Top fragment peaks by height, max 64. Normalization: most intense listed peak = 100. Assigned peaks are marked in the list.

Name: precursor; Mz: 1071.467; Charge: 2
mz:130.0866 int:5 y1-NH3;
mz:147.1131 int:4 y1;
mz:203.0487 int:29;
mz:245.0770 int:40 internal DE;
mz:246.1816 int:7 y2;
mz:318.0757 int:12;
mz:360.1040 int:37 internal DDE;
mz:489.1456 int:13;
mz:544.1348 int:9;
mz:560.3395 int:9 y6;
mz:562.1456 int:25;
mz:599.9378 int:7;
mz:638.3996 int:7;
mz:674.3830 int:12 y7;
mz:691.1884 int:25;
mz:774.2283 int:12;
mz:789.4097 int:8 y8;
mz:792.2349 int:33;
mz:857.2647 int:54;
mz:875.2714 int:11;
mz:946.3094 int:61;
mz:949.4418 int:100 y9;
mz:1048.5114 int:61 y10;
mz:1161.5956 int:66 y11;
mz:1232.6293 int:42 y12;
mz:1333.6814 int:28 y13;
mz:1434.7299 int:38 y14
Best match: MC[+57.0215]DDEGTTALVC[+57.0215]DNGSGLVK
Probability: 90%
PTMs: carbamidomethylation on C2 and carbamidomethylation on C12
Elemental formula: C84H140N24O35S3
Share of listed intensity explained: 60%
Backbone bonds with an ion: 11 of 19
Protein: ACTC protein (Actc1, Q9CXK3)
Protein positions: 1-20
Order not fixed by the main ion series: M1-G6, G15-L18

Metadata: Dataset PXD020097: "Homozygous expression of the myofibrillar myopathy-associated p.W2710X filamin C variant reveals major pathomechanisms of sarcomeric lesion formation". Organism: Mus musculus. The sample: material: soleus muscle fiber sarcoplasm, laser-microdissected; extract: tryptic digest. Digestion was done with trypsin. The instrument was Q Exactive.